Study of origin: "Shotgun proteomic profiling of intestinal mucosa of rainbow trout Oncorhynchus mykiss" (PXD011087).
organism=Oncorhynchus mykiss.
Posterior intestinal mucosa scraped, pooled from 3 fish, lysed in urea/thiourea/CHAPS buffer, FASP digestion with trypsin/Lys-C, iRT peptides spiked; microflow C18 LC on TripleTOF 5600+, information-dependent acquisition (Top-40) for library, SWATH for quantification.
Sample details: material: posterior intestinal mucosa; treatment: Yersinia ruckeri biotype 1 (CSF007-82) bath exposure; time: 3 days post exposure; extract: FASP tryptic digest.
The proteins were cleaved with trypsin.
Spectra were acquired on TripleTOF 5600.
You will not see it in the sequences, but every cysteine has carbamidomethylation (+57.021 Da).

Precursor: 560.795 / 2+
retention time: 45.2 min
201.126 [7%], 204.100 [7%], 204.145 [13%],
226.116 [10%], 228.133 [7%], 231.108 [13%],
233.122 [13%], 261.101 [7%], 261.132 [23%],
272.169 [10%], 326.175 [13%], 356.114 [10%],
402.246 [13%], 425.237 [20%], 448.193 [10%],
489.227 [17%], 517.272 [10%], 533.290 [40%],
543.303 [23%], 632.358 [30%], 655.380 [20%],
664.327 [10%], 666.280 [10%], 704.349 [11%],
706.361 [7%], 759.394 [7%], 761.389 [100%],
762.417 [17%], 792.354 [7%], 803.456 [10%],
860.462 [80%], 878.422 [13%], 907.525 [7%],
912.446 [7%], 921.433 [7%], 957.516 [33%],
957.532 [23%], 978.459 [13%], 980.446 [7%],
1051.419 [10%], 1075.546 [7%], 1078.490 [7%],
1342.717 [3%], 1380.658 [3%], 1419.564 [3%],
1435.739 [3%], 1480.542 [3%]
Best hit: YPVEVMVQR (confidence 0.99)
Elemental formula: C50H81N13O14S | Share of listed intensity explained: 47% | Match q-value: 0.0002 | Source protein: iodotyrosine deiodinase (iyd, A0A8K9VB30) | Position in protein: 87-95 | Taxon: Oncorhynchus mykiss
Ion assignments: y6 761.389 | y7 860.462 | y4 533.290 | y8 957.516 | y5 632.358 | internal PVEV 425.237 | b4 489.227 | y3 402.246 | internal VQ 228.133